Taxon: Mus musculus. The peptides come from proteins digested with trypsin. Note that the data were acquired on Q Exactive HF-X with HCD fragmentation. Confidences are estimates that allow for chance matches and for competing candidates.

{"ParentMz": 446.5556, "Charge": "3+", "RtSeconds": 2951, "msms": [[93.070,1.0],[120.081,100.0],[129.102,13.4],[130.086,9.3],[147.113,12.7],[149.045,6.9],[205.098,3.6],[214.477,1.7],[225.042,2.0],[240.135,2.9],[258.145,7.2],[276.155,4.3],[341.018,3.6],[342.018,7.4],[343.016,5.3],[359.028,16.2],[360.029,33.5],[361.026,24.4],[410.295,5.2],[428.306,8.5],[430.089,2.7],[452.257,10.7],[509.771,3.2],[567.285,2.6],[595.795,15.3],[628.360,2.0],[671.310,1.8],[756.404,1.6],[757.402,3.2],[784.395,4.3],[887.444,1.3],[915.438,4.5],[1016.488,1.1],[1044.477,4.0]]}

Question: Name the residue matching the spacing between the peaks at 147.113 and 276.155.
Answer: Gap of 129.042 observed, consistent with residue mass 129.043 for glutamate (E).

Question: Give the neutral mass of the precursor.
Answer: In daltons, 1336.645, from (m/z − 1.00728) × 3.

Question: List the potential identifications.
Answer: FGDDVRQLMEK [99%]

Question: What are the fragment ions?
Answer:
- 120.081: immonium F
- 129.102: y1-H2O
- 130.086: y1-NH3
- 147.113: y1
- 205.098: b2
- 258.145: y2-H2O
- 276.155: y2
- 452.257: y7 2+
- 509.771: y8 2+
- 567.285: y9 2+
- 595.795: y10 2+

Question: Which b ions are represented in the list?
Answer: b2.

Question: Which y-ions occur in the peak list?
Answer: y1, y2, y7, y8, y9 and y10.

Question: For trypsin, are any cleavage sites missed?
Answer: 1 (after R6).